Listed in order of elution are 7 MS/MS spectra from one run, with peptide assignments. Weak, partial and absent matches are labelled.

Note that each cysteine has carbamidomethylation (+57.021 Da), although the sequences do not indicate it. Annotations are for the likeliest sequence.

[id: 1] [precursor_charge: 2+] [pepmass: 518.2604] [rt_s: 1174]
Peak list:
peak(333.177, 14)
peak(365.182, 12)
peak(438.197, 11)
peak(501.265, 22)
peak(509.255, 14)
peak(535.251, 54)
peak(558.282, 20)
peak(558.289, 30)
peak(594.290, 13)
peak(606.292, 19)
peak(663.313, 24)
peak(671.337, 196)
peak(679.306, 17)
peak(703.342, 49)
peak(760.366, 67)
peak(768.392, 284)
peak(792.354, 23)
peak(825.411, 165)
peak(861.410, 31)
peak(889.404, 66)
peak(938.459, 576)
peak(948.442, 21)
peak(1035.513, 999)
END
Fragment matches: 333.177: y_3; 535.251: y_5; 663.313: y_6; 501.265: b_5; 703.342: b_7; 889.404: b_9; 861.410: a_9; 509.255: precursor-H2O++; 1035.513: precursor
Match: TLASQMAN[Deamidated]AK
ID confidence: 40%
Next best: GKVTDVCEK 10%
The evidence is split between these peptides.
Neutral mass: 1034.506 Da

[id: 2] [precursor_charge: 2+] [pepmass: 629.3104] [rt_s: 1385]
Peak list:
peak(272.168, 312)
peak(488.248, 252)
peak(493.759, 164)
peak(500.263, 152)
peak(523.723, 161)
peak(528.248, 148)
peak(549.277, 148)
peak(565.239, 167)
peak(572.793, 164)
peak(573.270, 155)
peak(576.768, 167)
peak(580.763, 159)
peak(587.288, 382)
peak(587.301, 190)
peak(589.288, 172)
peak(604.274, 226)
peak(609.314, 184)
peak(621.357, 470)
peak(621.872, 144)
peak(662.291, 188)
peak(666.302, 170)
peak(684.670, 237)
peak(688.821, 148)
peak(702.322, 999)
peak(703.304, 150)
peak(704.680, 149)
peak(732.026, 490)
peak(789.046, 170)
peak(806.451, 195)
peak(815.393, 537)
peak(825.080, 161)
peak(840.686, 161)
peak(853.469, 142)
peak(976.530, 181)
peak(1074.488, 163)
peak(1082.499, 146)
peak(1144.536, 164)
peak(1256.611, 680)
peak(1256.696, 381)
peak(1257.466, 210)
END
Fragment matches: 272.168: y_2; 500.263: y_4; 587.288: y_5; 702.322: y_6; 815.393: y_7; 1144.536: y_10; 528.248: y_9-H2O++
Match: IAEQ[Deamidated]LDSNNPR
ID confidence: 90%
Precursor mass error: +5.2 ppm
Neutral mass: 1256.606 Da
Order not fixed by the main ion series: A2-Q4, P10-R11

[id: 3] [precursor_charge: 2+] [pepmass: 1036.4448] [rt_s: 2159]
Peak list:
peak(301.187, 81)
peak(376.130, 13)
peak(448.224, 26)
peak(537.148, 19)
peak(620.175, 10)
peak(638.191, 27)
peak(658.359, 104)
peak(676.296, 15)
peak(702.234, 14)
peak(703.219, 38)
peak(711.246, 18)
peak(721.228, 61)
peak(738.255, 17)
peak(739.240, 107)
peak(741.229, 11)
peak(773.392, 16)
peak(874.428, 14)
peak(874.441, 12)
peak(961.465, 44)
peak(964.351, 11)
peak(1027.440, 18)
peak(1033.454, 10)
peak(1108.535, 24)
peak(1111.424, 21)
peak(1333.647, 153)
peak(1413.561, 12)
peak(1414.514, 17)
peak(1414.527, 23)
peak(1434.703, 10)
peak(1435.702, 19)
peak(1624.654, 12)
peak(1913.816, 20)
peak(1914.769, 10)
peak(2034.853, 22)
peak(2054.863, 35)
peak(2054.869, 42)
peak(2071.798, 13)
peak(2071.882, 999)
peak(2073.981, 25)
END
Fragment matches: -
Match: unidentified
Neutral mass: 2070.875 Da

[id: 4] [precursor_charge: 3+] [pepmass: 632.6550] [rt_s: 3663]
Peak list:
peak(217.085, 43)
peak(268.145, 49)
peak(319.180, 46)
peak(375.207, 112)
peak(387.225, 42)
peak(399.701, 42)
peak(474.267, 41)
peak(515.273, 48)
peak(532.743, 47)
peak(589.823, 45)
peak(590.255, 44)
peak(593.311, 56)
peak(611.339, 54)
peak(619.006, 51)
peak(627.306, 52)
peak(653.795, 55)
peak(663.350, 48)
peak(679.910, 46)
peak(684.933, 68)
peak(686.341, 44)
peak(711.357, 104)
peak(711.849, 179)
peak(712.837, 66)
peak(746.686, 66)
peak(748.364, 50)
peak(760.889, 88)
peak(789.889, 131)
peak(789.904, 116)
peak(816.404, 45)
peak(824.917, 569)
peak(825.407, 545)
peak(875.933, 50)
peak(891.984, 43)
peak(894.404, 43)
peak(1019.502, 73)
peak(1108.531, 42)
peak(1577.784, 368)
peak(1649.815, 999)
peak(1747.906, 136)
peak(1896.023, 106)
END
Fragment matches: 711.849: y_13++; 789.889: y_15++; 1649.815: y_16; 825.407: y_16++; 375.207: b_4; 474.267: b_5; 816.404: y_16-H2O++; 217.085: internal TD
Match: FVAGVTDVSKEMGGIQ[Deamidated]EK
ID confidence: 40%
Neutral mass: 1894.943 Da

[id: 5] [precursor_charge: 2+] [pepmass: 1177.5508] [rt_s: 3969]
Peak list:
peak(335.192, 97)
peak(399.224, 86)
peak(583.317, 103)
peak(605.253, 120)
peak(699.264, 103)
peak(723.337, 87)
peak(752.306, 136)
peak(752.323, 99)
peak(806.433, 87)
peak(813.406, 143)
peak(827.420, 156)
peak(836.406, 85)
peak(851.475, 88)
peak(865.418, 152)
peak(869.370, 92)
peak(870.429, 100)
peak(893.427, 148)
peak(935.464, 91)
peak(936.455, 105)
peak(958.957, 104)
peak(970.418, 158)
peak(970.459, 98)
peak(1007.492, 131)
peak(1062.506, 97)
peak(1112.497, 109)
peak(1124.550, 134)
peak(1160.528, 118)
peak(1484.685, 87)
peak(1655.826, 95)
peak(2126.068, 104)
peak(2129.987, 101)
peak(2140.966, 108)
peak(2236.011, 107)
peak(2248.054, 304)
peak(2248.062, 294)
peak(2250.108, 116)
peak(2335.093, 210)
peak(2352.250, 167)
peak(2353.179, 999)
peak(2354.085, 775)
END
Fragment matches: 335.192: y_3; 2140.966: y_19; 605.253: b_5; 752.323: b_6; 865.418: b_7; 936.455: b_8; 1007.492: b_9; 2354.085: precursor
Match: NVFEDFIAAGEYLQSN[Deamidated]GYTSK
ID confidence: 60%
Next best: NVFEDFIAAGEYLQ[Deamidated]SNGYTSK 15%; NVFEDFIAAGEYLQSNGYTSK isolated at M+1 5%
Neutral mass: 2353.087 Da

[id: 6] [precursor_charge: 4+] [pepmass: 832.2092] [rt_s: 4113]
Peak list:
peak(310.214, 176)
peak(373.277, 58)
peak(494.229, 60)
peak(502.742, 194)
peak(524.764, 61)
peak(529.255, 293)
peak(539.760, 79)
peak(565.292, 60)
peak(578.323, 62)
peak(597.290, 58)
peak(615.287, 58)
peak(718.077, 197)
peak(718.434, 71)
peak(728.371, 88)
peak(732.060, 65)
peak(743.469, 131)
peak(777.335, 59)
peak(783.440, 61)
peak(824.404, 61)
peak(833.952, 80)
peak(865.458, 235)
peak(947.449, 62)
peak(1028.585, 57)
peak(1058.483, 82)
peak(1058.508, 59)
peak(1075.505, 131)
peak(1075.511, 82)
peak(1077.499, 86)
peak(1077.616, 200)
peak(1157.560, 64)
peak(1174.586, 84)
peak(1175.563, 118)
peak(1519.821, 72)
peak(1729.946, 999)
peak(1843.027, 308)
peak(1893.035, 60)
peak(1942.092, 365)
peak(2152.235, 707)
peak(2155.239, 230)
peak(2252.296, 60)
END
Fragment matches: 373.277: y_3; 743.469: y_7; 1519.821: y_14; 1729.946: y_16; 1843.027: y_17; 1942.092: y_18; 2152.235: y_20; 718.077: y_20+++; 502.742: b_9++; 1075.511: b_10; 1174.586: b_11; 615.287: b_5-NH3; 728.371: b_6-NH3; 494.229: b_9-NH3++; 1058.483: b_10-NH3; 529.255: b_10-H2O++; 1157.560: b_11-NH3; 310.214: internal VPI; 597.290: internal PIGAEE
Match: QVKEM[Oxidation]LGSN[Deamidated]AVPIVLPIGAEEDFKGVVDLIK
ID confidence: 45%
Next best: Q[Deamidated]VKEM[Oxidation]LGSNAVPIVLPIGAEEDFKGVVDLIK 35%
Too few site-determining ions to place the modification firmly.
Neutral mass: 3324.808 Da

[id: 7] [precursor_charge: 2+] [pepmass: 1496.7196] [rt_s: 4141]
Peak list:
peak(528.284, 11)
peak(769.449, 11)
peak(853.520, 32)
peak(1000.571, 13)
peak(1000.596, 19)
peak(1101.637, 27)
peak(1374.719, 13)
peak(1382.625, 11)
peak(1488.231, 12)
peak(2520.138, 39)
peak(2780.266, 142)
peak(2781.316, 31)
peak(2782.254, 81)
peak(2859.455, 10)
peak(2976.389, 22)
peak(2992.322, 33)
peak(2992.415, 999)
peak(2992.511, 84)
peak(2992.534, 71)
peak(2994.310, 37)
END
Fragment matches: 2520.138: y_23; 2780.266: y_25; 853.520: b_8; 1000.596: b_9; 1101.637: b_10; 2992.415: precursor
Match: LVPYGPLLFTPAMMGVNYGQ[Deamidated]ACFEGMK
ID confidence: 30%
Next best: LVPYGPLLFTPAMMGVN[Deamidated]YGQACFEGMK 20%
Too few site-determining ions to place the modification firmly.
Neutral mass: 2991.425 Da

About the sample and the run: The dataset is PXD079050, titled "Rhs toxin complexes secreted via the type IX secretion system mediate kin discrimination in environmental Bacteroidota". The specimen is from Chryseobacterium nematophagum. Experimental condition: material: culture supernatant (secreted proteins); time: overnight culture; extract: TCA precipitation. Proteins were proteolysed with trypsin. The instrument in this experiment was timsTOF HT.